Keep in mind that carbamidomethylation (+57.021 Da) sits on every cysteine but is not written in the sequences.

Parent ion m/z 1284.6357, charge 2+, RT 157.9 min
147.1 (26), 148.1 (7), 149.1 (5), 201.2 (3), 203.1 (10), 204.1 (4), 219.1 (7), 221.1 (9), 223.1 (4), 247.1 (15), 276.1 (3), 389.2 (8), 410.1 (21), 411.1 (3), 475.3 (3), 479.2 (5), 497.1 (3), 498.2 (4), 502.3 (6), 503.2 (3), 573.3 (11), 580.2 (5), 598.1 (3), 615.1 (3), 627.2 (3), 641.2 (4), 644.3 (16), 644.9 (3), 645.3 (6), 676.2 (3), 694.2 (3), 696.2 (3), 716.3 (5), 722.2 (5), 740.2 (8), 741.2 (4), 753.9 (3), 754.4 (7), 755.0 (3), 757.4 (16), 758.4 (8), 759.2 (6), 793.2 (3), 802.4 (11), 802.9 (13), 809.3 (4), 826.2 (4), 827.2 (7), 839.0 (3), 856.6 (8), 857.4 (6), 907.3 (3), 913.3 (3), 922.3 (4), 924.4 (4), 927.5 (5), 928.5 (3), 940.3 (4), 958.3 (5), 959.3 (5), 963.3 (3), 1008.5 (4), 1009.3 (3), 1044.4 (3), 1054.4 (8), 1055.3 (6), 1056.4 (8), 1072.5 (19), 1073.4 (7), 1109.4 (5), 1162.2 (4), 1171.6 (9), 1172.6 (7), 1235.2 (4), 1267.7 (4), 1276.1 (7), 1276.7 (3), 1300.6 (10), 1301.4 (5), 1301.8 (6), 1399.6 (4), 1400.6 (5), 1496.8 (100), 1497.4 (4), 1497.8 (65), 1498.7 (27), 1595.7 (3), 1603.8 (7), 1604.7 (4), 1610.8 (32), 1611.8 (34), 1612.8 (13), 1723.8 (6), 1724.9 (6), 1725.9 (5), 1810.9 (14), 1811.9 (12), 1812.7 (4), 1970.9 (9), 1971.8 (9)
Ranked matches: {"M[+15.9949]VYSTCSLNPVEDEAVIAALLEK": 0.99}
Formula: C111H182N26O39S2; Explained intensity: 58%; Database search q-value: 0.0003; Taxon: Mus musculus; Neutral mass: 2567.257 Da; Stretches of unproven order: M1-V2
Peak identities: y1 at 147.1, y2 at 276.1, y3 at 389.2, y4 at 502.3, y5 at 573.3, y6 at 644.3, y7 at 757.4, y8 at 856.6, y9 at 927.5, y10 at 1056.4, y11 at 1171.6, y12 at 1300.6, y13 at 1399.6, y14 at 1496.8, y15 at 1610.8, y16 at 1723.8, y17 at 1810.9, y18 at 1970.9, b2 at 247.1, b3 at 410.1, b4 at 497.1, b5 at 598.1, b8 at 958.3, b9 at 1072.5, y6-NH3 at 627.2, b4-H2O at 479.2, b5-H2O at 580.2, b6-H2O at 740.2, b7-H2O at 827.2, b8-H2O at 940.3, b9-H2O at 1054.4, a2 at 219.1, a9 at 1044.4, b3 iso1 at 411.1, b6-H2O iso1 at 741.2, y7 iso1 at 758.4, y9 iso1 at 928.5, b9 iso1 at 1073.4, y11 iso1 at 1172.6, y12 iso1 at 1301.4, y15 iso1 at 1611.8, y16 iso1 at 1724.9, y17 iso1 at 1811.9, y18 iso1 at 1971.8

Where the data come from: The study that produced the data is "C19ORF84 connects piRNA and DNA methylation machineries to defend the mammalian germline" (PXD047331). The sample was sourced from Mus musculus. Peptides were generated by digestion with trypsin. Fragment spectra were generated by HCD and measured on Orbitrap Fusion Lumos. Expect fragment mass errors of up to 0.5 m/z.